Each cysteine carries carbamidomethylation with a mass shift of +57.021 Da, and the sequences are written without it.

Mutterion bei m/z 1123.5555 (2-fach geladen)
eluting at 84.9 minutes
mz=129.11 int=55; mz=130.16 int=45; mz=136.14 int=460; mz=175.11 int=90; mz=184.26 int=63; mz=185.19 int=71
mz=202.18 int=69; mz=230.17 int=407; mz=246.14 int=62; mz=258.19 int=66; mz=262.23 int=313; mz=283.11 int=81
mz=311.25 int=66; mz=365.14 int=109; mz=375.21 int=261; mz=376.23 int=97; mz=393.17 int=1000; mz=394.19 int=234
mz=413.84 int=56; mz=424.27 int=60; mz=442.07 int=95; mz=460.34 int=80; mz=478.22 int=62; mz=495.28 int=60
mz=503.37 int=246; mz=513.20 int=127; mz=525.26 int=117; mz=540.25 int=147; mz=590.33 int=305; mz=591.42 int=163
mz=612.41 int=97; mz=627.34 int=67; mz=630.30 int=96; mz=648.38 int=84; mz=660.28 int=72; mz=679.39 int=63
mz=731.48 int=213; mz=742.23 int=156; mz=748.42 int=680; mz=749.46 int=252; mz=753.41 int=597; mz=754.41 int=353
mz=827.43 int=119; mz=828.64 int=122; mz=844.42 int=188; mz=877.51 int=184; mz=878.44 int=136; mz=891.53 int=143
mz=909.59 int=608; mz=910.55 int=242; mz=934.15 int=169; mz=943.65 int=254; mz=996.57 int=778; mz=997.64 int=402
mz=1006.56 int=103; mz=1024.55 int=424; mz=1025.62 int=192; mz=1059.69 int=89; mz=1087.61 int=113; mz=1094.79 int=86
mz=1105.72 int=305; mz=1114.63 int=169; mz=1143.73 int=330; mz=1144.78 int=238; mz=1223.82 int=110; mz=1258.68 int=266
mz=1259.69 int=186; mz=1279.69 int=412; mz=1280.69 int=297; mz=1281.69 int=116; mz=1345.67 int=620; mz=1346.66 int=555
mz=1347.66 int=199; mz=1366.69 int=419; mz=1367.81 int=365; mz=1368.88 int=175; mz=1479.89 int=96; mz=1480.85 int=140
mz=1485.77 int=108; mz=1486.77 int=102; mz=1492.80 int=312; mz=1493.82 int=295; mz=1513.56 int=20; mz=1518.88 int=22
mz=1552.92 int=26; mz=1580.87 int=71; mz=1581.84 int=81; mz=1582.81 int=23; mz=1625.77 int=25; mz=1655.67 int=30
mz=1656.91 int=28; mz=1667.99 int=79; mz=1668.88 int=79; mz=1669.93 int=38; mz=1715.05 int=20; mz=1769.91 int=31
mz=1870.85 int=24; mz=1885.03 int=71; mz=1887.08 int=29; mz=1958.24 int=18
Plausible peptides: {"SSTTTTSTLSGVVFEPFEEVK": "near certain, 99%"}
Formula: C99H156N22O37; Monoisotopic mass: 2245.1002 Da; Precursor mass error: -1.7 ppm; Share of listed intensity explained: 25%; Backbone bonds with an ion: 11 of 20; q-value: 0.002; Protein: Ferritin-3, chloroplastic (FER3, Q9LYN2); Protein positions: 52-72; Organism: Arabidopsis thaliana
Peak assignments: 129.11 (y(1)-H2O), 175.11 (b(2)), 246.14 (y(2)), 258.19 (b(3)-H2O), 375.21 (y(3)), 460.34 (b(5)-H2O), 478.22 (b(5)), 648.38 (b(7)-H2O), 731.48 (y(6)-NH3 or y(13)-H2O(2+)), 748.42 (y(6)), 749.46 (y(6) iso1), 877.51 (y(7)), 1006.56 (y(8)-H2O or b(11)-H2O), 1024.55 (y(8) or b(11)), 1114.63 (precursor-H2O(2+)), 1279.69 (y(11)), 1280.69 (y(11) iso1), 1366.69 (y(12)), 1367.81 (y(12) iso1), 1479.89 (y(13)), 1580.87 (y(14)), 1581.84 (y(14) iso1), 1667.99 (y(15)), 1668.88 (y(15) iso1)

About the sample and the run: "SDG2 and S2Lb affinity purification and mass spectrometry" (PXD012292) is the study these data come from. The sample derives from Arabidopsis thaliana. The sample: material: seedlings; time: 10 days old. Peptides were produced with trypsin as the protease. Instrument of acquisition: Orbitrap Fusion. Fragment masses are of low resolution, good to about 0.5 m/z.